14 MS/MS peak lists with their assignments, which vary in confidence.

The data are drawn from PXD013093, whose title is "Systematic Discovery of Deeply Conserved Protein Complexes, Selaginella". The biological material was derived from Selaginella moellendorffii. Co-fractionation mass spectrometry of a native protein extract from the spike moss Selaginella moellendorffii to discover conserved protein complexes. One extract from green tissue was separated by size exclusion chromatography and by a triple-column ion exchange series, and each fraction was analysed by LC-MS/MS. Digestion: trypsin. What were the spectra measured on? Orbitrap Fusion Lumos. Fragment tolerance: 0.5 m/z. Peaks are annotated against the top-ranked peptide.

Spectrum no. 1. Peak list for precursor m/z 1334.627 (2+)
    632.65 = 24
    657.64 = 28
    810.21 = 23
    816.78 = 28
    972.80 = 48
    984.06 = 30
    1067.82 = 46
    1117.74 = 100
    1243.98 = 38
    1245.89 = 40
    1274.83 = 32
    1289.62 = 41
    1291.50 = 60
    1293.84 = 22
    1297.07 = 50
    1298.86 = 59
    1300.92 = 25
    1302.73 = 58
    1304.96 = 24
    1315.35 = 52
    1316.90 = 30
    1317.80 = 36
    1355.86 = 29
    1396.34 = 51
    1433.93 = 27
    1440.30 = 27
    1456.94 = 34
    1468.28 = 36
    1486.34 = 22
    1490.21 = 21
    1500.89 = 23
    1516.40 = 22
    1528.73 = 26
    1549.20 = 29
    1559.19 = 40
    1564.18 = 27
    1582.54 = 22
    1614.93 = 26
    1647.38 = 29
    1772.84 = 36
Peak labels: none
Assignment: unassigned

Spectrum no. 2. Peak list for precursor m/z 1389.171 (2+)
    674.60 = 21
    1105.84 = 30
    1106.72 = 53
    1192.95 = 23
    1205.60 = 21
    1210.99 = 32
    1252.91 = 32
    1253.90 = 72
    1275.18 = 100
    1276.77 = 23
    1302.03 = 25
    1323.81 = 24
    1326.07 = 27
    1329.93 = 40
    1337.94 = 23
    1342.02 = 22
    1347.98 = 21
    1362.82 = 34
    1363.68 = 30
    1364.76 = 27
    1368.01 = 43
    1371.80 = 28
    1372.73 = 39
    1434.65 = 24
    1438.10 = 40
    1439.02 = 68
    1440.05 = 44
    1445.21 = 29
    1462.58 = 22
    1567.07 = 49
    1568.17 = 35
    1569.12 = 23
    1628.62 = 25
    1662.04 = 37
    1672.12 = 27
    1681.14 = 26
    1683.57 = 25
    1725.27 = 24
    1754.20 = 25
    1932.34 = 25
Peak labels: none
Assignment: unassigned

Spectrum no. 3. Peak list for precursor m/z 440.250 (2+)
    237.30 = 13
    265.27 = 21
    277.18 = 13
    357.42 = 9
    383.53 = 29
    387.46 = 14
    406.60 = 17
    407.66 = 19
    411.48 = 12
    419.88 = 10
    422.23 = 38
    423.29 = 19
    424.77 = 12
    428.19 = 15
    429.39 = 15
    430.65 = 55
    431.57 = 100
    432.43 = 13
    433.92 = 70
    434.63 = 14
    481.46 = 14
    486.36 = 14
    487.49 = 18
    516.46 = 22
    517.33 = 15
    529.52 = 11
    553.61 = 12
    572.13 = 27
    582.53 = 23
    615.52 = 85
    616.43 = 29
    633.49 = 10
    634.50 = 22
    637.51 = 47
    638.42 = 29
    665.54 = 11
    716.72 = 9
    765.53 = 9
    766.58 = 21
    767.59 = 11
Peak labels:
387.46  y3+
516.46  y4+
615.52  y5+
716.72  y6+
265.27  b2+
237.30  a2+
431.57  parent-H2O++
616.43  y5+ isotope
Assignment: YTVELVR (confidence 65%)

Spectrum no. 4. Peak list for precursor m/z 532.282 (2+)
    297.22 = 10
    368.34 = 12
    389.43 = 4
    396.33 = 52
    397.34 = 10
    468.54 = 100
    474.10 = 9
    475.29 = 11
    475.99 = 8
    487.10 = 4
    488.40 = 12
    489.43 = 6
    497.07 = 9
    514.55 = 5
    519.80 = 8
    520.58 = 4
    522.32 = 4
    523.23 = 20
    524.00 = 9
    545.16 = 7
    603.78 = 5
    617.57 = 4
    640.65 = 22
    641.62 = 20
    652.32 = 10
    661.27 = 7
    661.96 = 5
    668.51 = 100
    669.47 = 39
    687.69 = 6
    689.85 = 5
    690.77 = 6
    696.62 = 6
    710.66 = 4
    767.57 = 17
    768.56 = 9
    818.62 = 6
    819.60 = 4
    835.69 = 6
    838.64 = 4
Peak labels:
668.51  y6+
767.57  y7+
838.64  y8+
468.54  y9++
497.07  y10++
297.22  b4+
396.33  b5+
368.34  a5+
523.23  parent-H2O++
397.34  b5+ isotope
669.47  y6+ isotope
768.56  y7+ isotope
Assignment: AGPAVPFGGYK (confidence 90%)
Share of listed intensity explained: 65% | Protein match: Aldehyde dehydrogenase domain-containing protein (SELMODRAFT_182779, D8SUF2) | Order not shown by the fragments: P6-K11

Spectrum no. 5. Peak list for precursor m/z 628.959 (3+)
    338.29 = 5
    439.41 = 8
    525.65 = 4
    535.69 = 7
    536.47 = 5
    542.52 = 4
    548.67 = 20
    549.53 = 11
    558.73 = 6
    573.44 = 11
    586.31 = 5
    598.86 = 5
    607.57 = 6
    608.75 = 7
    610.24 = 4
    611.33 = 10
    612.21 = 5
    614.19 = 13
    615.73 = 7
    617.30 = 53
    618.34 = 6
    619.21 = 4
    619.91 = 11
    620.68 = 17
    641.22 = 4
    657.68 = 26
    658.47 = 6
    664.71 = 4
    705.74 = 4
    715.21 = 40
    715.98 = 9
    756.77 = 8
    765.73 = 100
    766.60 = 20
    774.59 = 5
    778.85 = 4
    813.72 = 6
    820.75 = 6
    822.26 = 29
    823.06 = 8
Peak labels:
614.19  y10++
657.68  y11++
715.21  y12++
765.73  y13++
822.26  y14++
338.29  b3-H2O+
756.77  y13-NH3++ or y13-H2O++
Assignment: ELITDSESFSHTFESR (confidence 90%)
Share of listed intensity explained: 43% | Protein match: Farnesyl diphosphate synthase (SELMODRAFT_173042, D8RNV9) | Order not shown by the fragments: E1-L2, E7-R16

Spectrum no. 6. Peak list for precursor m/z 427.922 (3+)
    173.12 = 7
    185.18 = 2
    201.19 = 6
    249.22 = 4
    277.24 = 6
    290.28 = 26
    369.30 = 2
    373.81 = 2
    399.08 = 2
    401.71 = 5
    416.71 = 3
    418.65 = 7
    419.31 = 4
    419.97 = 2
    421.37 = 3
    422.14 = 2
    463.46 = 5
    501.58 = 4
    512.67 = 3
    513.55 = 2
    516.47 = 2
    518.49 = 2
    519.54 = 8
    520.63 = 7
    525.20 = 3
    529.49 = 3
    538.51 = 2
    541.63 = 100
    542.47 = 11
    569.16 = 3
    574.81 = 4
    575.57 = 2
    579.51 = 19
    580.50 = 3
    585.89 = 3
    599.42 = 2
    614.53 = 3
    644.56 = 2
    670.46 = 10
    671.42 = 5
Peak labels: none
Assignment: unassigned

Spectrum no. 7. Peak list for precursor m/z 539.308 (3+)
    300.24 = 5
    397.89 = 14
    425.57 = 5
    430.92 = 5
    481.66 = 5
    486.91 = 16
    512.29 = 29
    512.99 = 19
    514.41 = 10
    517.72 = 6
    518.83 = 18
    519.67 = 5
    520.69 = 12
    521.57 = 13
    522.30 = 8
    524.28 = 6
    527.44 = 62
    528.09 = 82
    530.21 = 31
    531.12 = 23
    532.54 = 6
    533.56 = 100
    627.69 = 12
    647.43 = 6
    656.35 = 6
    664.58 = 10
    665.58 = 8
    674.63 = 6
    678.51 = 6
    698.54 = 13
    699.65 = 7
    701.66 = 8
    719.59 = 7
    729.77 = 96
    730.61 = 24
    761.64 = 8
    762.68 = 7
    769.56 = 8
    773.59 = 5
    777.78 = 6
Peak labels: none
Assignment: unassigned

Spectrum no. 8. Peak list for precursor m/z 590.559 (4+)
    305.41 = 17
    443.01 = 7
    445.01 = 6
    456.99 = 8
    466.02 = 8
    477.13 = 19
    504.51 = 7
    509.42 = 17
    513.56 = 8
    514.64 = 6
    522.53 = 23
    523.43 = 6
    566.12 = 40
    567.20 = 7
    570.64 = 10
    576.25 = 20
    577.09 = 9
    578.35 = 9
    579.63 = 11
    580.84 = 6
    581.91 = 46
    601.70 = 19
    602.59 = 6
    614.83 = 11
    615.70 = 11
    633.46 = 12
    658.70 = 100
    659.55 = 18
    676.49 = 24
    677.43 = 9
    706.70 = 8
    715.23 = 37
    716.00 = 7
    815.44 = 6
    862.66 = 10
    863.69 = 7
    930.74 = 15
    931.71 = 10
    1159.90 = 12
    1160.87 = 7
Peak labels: none
Assignment: no reliable match

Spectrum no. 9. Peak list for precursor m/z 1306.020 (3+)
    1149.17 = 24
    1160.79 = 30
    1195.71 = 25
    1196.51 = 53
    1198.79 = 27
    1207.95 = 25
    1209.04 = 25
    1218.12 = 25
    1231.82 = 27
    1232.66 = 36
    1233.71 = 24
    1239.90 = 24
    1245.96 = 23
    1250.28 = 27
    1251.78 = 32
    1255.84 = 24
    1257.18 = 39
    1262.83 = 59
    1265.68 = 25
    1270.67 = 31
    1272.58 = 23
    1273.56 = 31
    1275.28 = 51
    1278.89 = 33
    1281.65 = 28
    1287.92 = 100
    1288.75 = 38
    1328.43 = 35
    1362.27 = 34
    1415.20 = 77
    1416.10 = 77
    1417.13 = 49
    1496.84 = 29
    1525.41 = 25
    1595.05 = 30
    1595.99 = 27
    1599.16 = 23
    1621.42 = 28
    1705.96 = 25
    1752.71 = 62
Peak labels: none
Assignment: unknown

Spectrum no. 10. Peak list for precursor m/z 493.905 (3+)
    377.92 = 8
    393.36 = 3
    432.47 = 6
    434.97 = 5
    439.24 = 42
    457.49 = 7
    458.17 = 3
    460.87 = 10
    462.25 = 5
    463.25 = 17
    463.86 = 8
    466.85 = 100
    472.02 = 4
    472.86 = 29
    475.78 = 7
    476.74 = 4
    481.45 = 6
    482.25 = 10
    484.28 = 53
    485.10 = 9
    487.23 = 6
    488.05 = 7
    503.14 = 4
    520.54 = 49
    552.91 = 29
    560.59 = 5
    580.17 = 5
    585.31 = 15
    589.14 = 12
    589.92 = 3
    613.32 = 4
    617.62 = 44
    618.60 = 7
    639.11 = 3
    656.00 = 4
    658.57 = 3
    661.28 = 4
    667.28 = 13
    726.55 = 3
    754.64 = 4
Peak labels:
472.86  y10++
617.62  b13++
463.86  y10-H2O++
589.14  b12++ or b6-H2O+
Assignment: MLGAYAQNGDVGGAR (confidence 30%)

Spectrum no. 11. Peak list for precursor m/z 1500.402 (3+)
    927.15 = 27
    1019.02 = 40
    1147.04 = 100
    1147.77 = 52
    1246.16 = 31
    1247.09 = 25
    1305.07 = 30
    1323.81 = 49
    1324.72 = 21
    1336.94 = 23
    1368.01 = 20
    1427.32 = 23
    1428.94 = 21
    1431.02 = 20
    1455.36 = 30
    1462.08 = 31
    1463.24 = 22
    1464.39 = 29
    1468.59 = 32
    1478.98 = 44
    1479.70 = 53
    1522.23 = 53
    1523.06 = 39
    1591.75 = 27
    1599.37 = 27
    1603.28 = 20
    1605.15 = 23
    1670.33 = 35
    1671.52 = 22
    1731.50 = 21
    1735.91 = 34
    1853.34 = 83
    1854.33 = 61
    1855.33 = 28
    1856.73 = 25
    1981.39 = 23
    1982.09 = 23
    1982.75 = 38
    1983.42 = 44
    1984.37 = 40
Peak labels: none
Assignment: no confident match

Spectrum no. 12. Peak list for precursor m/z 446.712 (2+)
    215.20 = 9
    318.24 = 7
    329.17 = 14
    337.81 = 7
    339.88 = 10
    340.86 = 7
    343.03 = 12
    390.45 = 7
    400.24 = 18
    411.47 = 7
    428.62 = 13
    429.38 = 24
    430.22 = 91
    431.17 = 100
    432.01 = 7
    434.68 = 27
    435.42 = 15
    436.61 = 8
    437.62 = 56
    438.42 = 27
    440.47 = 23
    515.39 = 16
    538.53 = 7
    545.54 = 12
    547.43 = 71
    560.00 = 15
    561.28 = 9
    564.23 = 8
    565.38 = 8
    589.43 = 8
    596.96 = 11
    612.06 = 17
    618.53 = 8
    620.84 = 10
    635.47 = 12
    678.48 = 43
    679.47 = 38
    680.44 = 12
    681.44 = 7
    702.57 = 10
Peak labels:
329.17  y3+
400.24  y4+
515.39  y5+
678.48  y6+
339.88  y6++
215.20  b2+
564.23  b5+
437.62  parent-H2O++
Assignment: VDYDAPGR (confidence 75%)

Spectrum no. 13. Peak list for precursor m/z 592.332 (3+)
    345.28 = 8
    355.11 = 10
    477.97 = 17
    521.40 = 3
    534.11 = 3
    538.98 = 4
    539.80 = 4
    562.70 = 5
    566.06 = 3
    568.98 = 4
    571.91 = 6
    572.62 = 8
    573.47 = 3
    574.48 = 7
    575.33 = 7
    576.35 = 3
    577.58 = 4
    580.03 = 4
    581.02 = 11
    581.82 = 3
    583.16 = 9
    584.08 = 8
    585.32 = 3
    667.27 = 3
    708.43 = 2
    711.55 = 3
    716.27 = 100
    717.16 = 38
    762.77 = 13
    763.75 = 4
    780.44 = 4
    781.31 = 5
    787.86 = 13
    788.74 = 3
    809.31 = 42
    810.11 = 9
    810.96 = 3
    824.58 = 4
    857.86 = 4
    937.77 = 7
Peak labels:
716.27  y14++
477.97  y14+++
780.44  y15++
809.31  y16++
345.28  b4+
Assignment: ASGEPPLLLASSVHGALR (confidence 70%)

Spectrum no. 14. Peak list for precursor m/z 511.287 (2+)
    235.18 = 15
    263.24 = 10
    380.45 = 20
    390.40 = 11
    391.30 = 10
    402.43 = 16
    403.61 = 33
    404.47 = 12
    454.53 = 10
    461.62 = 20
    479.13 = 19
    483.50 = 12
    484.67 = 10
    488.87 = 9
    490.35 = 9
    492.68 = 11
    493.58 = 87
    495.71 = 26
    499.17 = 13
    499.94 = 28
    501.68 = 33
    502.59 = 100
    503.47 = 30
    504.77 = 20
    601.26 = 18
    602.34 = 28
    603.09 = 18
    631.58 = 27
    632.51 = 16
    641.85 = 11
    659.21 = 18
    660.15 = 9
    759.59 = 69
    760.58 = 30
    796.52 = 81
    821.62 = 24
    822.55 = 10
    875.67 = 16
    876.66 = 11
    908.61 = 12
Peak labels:
390.40  y4+
503.47  y5+
631.58  y6+
759.59  y7+
380.45  y7++
263.24  b2+
391.30  b3+
875.67  b8+
502.59  parent-H2O++
760.58  y7+ isotope
876.66  b8+ isotope
Assignment: VYQQLSGVK (confidence 85%)
Share of listed intensity explained: 35% | Protein match: AP2/ERF domain-containing protein (SELMODRAFT_440731, D8RDZ9) | Order not shown by the fragments: V1-Y2, S6-V8